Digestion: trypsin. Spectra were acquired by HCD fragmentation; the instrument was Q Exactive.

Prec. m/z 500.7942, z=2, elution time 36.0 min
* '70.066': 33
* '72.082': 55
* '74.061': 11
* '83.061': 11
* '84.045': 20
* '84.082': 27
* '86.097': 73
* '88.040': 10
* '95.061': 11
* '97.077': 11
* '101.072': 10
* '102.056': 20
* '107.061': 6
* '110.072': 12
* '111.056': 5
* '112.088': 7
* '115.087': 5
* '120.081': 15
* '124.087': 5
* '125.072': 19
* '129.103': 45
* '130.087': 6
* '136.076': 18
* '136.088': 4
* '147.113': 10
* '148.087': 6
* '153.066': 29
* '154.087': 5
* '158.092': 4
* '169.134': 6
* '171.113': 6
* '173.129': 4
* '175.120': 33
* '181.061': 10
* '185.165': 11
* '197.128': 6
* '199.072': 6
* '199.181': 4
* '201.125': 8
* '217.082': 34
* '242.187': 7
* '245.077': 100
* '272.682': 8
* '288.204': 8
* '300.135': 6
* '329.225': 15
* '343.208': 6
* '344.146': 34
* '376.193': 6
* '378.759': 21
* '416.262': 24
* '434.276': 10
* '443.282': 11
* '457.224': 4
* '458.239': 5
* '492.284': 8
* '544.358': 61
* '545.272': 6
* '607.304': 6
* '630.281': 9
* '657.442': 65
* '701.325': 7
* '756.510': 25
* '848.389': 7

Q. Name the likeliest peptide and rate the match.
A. DEVIKQLR
Estimated probability: 99%

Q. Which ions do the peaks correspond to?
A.
175.120: y1
288.204: y2
416.262: y3
544.358: y4
272.682: y4(2+)
657.442: y5
329.225: y5(2+)
756.510: y6
378.759: y6(2+)
443.282: y7(2+)
245.077: b2
344.146: b3
158.092: y1-NH3
434.276: y7-H2O(2+)
88.040: a1
217.082: a2
492.284: p-NH3(2+)
242.187: int IK
72.082: imm(V)
84.045: imm(E-H2O)
84.082: imm(K-NH3)
86.097: imm(L/I)
101.072: imm(Q)
102.056: imm(E)
112.088: imm(R-NH3)

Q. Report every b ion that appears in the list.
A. b2 and b3.